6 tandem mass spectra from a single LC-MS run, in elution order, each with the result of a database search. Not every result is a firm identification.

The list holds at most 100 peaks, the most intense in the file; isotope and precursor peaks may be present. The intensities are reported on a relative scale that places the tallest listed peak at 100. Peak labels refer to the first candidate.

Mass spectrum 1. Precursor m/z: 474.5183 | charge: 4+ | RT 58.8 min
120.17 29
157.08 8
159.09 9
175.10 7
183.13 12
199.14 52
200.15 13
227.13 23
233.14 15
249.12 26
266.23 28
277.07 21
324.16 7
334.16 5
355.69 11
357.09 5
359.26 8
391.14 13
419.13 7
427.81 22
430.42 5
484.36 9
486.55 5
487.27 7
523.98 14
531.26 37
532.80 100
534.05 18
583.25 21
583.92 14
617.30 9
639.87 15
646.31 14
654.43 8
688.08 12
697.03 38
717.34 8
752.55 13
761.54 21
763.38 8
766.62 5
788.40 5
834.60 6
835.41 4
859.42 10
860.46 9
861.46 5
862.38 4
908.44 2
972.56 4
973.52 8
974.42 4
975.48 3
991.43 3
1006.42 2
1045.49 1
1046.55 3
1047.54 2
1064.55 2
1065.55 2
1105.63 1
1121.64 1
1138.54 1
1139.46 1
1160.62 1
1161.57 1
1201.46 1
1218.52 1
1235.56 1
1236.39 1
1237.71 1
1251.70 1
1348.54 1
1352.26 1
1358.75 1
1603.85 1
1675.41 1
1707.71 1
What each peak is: y1 at 175.10, y4 at 531.26, y4²⁺ at 266.23, y5 at 646.31, y6 at 717.34, y6²⁺ at 359.26, y7²⁺ at 427.81, y8²⁺ at 484.36, y9 at 1064.55, y9²⁺ at 532.80, y9³⁺ at 355.69, y10²⁺ at 583.25, y11²⁺ at 639.87, y12²⁺ at 697.03, y13²⁺ at 761.54, b2 at 227.13, b5 at 617.30, y1-H2O at 157.08, y9-H2O at 1046.55, y9-H2O²⁺ at 523.98, y12-H2O²⁺ at 688.08, y13-H2O²⁺ at 752.55, a2 at 199.14, imm. F at 120.17
Best hit: ILFENLTPLHAN[Deamidated]SRLR
Reliability: probable
Lower-ranked matches: none
Formula: C85H139N25O24
Monoisotopic mass: 1894.0425 Da
Share of listed intensity explained: 64%
Measured neutral mass: 1894.044 Da

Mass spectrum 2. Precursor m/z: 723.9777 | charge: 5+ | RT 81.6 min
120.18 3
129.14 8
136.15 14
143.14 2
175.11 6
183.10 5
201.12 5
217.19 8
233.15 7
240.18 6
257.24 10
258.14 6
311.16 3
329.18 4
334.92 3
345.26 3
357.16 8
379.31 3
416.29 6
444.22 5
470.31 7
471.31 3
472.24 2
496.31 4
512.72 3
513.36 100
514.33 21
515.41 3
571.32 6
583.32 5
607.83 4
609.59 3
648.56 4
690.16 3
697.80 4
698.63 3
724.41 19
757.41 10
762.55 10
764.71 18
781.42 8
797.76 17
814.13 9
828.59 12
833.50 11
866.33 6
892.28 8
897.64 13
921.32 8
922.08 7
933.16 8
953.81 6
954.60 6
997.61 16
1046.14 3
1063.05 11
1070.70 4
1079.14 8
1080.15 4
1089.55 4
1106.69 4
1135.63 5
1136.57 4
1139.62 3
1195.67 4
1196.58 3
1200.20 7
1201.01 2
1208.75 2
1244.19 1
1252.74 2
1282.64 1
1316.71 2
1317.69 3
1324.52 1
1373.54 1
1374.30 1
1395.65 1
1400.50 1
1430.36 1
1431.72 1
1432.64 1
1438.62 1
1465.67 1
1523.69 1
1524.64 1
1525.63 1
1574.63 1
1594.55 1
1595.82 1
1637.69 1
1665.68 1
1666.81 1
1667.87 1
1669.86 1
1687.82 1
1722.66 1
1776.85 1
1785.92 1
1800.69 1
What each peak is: y1 at 175.11, y3 at 345.26, y4 at 416.29, y5 at 513.36, y7 at 757.41, y7²⁺ at 379.31, y10 at 1089.55, b2 at 129.14, b4 at 357.16, b5 at 470.31, b6 at 583.32, b12²⁺ at 648.56, b14²⁺ at 762.55, b15²⁺ at 797.76, b16²⁺ at 833.50, b18²⁺ at 933.16, b19²⁺ at 997.61, b20²⁺ at 1079.14, b22²⁺ at 1200.20, b24³⁺ at 892.28, y5-NH3 at 496.31, a4 at 329.18, y2-NH3 or y5²⁺ at 257.24, b17²⁺ or b9-H2O at 897.64, imm. F at 120.18, imm. Y at 136.15, b5 iso1 at 471.31, y5 iso1 at 514.33
Best hit: GAVEIIFKGHQDVEAAQAEYVE[Methyl]KFANPFPAAVR
Reliability: likely
Lower-ranked matches: GAVEIIFKGHQDVEAAQAE[Methyl]YVEKFANPFPAAVR (unlikely); GAVEIIFKGHQDVEAAQAEYVEK[Methyl]FANPFPAAVR (unlikely)
Source protein: Propionyl-CoA carboxylase beta chain, mitochondrial (Pccb, Q99MN9)
Measured neutral mass: 3614.852 Da

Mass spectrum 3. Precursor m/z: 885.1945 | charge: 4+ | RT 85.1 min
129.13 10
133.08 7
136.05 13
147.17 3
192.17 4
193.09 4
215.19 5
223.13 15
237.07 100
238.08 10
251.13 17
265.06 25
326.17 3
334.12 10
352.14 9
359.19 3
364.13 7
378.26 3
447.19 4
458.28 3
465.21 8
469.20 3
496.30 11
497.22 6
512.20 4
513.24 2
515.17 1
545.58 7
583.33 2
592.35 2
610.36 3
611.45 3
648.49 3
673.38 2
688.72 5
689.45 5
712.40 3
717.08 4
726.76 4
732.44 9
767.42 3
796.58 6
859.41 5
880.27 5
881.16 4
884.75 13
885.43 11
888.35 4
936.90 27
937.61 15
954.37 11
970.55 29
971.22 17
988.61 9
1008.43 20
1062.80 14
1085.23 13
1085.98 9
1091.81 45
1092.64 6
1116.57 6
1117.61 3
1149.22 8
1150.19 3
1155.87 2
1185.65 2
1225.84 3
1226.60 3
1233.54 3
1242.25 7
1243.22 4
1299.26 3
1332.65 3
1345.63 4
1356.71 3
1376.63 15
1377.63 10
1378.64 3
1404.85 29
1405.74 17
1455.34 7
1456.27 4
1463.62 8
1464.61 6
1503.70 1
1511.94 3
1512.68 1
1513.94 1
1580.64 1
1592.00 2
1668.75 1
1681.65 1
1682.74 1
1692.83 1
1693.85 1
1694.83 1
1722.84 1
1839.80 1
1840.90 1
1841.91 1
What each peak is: y1 at 147.17, y3 at 359.19, y4 at 496.30, y6 at 712.40, y7 at 859.41, y8 at 988.61, y9 at 1116.57, y11 at 1376.63, y12²⁺ at 732.44, y13²⁺ at 796.58, y14 at 1692.83, y15 at 1839.80, y18²⁺ at 1085.23, y19²⁺ at 1149.22, y20²⁺ at 1242.25, y23²⁺ at 1404.85, y25²⁺ at 1511.94, y25³⁺ at 1008.43, y26³⁺ at 1062.80, y27³⁺ at 1091.81, b2 at 265.06, b3 at 352.14, b4 at 515.17, y1-H2O at 129.13, b3-H2O at 334.12, b5-H2O at 610.36, a2 at 237.07, imm. Y at 136.05, y9 iso1 at 1117.61, y11 iso1 at 1377.63, y14 iso1 at 1693.85
Best hit: TYSYLTPDLWKETVFTKSPYQEFTDHLVK selected as M+1
Reliability: probable
Lower-ranked matches: none
Formula: C167H242N36O49
Monoisotopic mass: 3535.7551 Da
Share of listed intensity explained: 51%
Source protein: Small ribosomal subunit protein uS5 (Rps2, P25444)
Measured neutral mass: 3536.749 Da (M+1 peak)

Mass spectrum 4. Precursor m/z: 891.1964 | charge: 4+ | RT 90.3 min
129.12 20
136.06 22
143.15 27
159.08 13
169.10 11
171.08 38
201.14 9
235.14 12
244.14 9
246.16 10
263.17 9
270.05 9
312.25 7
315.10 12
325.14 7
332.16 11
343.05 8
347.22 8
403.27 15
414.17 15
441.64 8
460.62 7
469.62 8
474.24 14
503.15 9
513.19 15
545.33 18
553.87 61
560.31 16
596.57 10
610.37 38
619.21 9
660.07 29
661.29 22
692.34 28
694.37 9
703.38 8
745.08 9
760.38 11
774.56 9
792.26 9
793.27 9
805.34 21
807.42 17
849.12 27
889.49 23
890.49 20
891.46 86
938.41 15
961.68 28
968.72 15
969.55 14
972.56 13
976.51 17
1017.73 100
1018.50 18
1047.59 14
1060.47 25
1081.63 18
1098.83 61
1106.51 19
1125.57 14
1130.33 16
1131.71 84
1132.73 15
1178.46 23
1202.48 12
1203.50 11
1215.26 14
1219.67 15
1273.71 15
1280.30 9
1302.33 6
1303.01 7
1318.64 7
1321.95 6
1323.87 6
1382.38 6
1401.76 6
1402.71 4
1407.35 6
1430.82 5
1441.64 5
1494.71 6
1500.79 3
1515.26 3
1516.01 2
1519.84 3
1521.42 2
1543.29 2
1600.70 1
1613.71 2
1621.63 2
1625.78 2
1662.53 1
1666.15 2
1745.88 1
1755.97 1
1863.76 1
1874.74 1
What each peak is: y3 at 332.16, y5 at 474.24, y6 at 545.33, y7 at 692.34, y8 at 805.34, y9 at 976.51, y10 at 1047.59, y11 at 1178.46, y14 at 1494.71, y15 at 1625.78, b8 at 938.41, b8²⁺ at 469.62, b10 at 1106.51, b10²⁺ at 553.87, b11²⁺ at 610.37, b12 at 1318.64, b12²⁺ at 660.07, b13²⁺ at 703.38, y3-NH3 at 315.10, y4 or y8²⁺ at 403.27, a6 or b13-H2O²⁺ at 694.37, b11 or y23-H2O²⁺ at 1219.67
Best hit: LTHRLTDTPAIVSTDADEMSTQMAK[Carbamyl]LFAAAGQK
Reliability: probable
Lower-ranked matches: none
Formula: C151H249N43O52S2
Monoisotopic mass: 3560.7603 Da
Share of listed intensity explained: 26%
Measured neutral mass: 3560.756 Da

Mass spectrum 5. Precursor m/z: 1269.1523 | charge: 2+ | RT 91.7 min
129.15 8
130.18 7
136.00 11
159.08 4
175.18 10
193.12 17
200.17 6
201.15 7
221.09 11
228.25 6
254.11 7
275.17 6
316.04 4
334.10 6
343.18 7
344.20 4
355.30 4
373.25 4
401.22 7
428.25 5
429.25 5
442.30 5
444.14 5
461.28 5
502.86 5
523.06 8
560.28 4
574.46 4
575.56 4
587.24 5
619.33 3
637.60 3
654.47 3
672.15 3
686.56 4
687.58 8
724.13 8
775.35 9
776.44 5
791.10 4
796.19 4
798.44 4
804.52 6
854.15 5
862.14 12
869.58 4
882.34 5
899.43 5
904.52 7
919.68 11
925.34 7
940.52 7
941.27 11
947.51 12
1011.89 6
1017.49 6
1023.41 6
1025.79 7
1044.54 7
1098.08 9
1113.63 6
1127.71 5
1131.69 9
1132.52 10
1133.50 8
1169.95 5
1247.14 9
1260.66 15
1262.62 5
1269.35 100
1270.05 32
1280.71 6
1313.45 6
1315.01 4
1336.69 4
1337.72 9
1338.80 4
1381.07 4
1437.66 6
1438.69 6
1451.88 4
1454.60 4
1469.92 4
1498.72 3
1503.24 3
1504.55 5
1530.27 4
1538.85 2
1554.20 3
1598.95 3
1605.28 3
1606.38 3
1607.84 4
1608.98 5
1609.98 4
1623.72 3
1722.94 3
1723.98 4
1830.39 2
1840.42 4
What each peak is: y1 at 175.18, y3 at 401.22, y6 at 775.35, y8 at 947.51, y12 at 1336.69, y13 at 1437.66, y15 at 1607.84, y15²⁺ at 804.52, y16 at 1722.94, y16²⁺ at 862.14, y17²⁺ at 919.68, y20²⁺ at 1098.08, b2 at 159.08, b4 at 343.18, b6 at 587.24, b3-H2O at 254.11, b8-NH3 at 798.44, a5 at 444.14, y6 iso1 at 776.44, y13 iso1 at 1438.69, y15 iso1 at 1608.98
Best hit: GTIAEDLN[Deamidated]DGLTGGFKGDNFLLIR
Reliability: probable
Lower-ranked matches: none
Formula: C112H177N29O38
Monoisotopic mass: 2536.2809 Da
Share of listed intensity explained: 20%
Measured neutral mass: 2536.290 Da

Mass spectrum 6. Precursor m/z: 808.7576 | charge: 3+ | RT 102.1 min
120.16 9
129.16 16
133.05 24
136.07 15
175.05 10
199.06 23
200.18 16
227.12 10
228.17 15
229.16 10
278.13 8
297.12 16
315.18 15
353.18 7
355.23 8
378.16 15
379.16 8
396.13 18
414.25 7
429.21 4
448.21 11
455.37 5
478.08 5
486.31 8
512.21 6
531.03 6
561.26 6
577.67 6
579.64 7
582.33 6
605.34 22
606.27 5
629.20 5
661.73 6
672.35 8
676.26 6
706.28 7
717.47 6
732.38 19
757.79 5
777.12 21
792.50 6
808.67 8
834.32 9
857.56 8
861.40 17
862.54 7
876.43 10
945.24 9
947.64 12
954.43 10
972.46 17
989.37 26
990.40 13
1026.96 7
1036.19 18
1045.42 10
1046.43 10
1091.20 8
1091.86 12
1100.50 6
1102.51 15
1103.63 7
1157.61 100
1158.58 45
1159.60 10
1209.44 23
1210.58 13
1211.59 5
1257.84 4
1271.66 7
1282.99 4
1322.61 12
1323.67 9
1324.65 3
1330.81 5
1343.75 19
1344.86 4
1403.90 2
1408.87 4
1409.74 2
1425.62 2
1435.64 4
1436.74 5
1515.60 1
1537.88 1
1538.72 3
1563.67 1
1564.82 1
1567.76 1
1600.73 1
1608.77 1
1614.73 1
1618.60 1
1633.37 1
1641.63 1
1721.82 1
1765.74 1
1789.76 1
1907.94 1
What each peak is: y2 at 278.13, y4 at 448.21, y5 at 561.26, y7 at 732.38, y8 at 861.40, y9 at 989.37, y10 at 1102.51, y17²⁺ at 945.24, b2²⁺ at 133.05, b5²⁺ at 297.12, b6 at 706.28, b7 at 834.32, b10 at 1209.44, b10²⁺ at 605.34, b11 at 1322.61, b11²⁺ at 661.73, b12 at 1435.64, b13 at 1563.67, y9-NH3 at 972.46, imm. F at 120.16, imm. Y at 136.07, y8 iso1 at 862.54, y9 iso1 at 990.40, y10 iso1 at 1103.63, b10 iso1 at 1210.58, b11 iso1 at 1323.67
Best hit: YTN[Deamidated]RGLQFLDLIQEGNIGLMK
Reliability: possible
Lower-ranked matches: YTNRGLQ[Deamidated]FLDLIQEGNIGLMK (unlikely); YTNR[Deamidated]GLQFLDLIQEGNIGLMK (unlikely)
Measured neutral mass: 2423.251 Da

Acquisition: Digest: trypsin. The mass spectrometer used was Orbitrap Fusion, with HCD as the fragmentation method. MS2 resolution: low (0.5 m/z tolerance).